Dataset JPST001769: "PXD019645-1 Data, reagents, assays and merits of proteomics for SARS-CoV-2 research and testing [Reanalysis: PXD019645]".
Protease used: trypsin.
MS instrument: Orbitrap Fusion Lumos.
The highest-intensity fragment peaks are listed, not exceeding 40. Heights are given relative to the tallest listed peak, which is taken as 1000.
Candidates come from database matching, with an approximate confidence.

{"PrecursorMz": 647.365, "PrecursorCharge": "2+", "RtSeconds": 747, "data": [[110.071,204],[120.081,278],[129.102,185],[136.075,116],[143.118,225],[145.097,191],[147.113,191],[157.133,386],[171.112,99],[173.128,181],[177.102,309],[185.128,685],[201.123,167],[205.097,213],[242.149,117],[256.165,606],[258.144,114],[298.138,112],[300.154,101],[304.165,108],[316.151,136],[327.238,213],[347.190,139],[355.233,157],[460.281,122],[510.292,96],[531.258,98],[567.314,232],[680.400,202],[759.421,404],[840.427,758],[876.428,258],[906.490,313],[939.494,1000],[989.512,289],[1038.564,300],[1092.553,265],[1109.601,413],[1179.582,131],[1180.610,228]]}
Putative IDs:
  LAAVVC(cam)LGSLYK	99%
Molecular formula: C59H100N14O16S | Calculated monoisotopic mass: 1292.7162 Da | Bonds covered: 8 of 11
Labelled peaks:
m/z 939.494: y8
m/z 840.427: y7
m/z 185.128: b2
m/z 256.165: b3
m/z 1109.601: y10
m/z 157.133: a2
m/z 1038.564: y9
m/z 567.314: y5
m/z 143.118: AV-CO internal
m/z 327.238: a4
m/z 680.400: y6
m/z 147.113: y1
m/z 129.102: y1-H2O
m/z 173.128: SL-CO internal
m/z 201.123: SL internal
m/z 355.233: b4
m/z 242.149: AAV internal
m/z 136.075: imm(Y)
m/z 258.144: LGS internal
m/z 171.112: AV internal
m/z 510.292: y4